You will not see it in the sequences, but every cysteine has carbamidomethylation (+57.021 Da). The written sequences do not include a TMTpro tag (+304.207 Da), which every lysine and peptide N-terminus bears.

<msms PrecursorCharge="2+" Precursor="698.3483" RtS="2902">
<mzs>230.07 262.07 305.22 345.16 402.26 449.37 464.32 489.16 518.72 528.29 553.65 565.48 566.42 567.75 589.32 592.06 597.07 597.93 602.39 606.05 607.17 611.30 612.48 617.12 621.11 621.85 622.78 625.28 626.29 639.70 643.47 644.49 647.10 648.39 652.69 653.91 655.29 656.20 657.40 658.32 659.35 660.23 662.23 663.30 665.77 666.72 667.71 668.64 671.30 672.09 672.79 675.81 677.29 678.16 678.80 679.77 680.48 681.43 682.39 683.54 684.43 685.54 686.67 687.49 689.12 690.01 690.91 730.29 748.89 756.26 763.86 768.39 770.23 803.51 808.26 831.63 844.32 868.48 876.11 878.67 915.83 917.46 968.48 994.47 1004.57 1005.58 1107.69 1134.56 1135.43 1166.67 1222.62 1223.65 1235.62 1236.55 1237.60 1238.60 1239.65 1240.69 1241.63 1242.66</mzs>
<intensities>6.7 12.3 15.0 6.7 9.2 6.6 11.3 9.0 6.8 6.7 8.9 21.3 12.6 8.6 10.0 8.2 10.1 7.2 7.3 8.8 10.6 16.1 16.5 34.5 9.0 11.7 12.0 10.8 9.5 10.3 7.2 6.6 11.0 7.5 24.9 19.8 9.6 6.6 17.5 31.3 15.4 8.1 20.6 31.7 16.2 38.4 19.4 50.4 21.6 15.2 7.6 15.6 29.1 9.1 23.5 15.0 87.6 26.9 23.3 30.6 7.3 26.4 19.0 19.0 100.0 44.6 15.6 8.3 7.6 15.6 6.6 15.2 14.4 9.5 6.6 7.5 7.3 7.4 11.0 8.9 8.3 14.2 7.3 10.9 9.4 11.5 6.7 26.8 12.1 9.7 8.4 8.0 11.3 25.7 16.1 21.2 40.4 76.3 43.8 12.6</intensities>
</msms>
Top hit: SSGFGQHESR (90%)
Chemical formula: C52[13C]7H91N17[15N]2O20
Mass error: -3.1 ppm
Share of listed intensity explained: 14%
Bond coverage: 6 of 9
From protein: Filaggrin-2 (FLG2, Q5D862)
Observed mass: 1394.682 Da
Order not shown by the fragments: G3-F4, G5-Q6, S9-R10
Annotation: 262.07 [y2], 528.29 [y4], 655.29 [a4], 683.54 [b4], 684.43 [b4+i], 689.12 [parent-H2O^2], 868.48 [b6], 917.46 [y8], 1004.57 [y9], 1005.58 [b7], 1134.56 [b8], 1135.43 [b8+i]

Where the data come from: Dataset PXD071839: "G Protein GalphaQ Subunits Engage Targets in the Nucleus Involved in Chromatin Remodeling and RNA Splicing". Material from Homo sapiens was analysed. Recorded for this sample: strain: HEK293A; material: cells; extract: streptavidin pulldown of biotinylated proteins; multiplexed conditions: Galphaq(Q209L)-TurboID, Galphaq(wild type)-TurboID, TurboID-CaaX control. The proteins had been digested by trypsin. The fragmentation method was CID, and the measurements were made on Orbitrap Fusion. Fragment tolerance: 0.5 m/z.